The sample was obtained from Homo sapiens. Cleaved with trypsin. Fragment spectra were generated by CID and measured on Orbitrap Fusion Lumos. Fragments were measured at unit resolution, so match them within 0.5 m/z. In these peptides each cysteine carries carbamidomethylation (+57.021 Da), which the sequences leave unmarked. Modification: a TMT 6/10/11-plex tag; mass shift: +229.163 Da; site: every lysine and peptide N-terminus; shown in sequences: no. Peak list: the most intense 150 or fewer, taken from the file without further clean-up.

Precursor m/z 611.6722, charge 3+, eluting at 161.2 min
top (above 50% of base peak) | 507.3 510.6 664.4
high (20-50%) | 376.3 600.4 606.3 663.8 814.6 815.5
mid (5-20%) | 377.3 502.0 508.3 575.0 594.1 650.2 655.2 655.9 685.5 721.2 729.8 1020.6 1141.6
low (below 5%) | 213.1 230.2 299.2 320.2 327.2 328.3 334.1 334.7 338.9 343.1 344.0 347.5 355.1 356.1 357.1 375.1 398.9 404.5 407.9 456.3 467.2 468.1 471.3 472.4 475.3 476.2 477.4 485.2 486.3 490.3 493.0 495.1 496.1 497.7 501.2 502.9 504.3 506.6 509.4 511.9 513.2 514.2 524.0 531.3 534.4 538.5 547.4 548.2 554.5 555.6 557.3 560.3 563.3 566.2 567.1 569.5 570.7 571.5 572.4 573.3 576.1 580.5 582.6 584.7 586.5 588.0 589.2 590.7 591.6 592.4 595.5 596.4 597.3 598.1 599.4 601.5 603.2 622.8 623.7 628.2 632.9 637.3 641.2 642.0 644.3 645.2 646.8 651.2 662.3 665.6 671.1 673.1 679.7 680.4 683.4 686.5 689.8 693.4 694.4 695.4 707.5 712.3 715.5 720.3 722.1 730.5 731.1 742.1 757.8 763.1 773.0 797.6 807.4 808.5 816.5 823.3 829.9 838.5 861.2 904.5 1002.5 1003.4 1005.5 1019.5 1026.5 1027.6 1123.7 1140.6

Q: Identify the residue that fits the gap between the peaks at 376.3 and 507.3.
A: The difference is 131.0, which corresponds to methionine (M), residue mass 131.0.

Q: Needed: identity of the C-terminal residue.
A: Lysine, K.

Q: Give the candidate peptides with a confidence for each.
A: IQTLEPDNWMK, 99%

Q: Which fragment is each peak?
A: y1 (376.3); y1 isotope (377.3); y4++ (404.5); b5++ (407.9); y2 (507.3); y2 isotope (508.3); y6++ (510.6); b8++ (570.7); b3 (572.4); b3 isotope (573.3); y7++ (575.0); b9++ (663.8); b4 (685.5); y3 (693.4); b10++ (729.8); b5 (814.6); y6 (1019.5); b8 (1140.6)

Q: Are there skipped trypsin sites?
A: No missed cleavages.

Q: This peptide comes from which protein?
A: Radical S-adenosyl methionine domain-containing protein 1, mitochondrial (RSAD1, Q9HA92), residues 321 to 331.

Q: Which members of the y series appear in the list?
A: y1, y2, y3, y4, y6 and y7.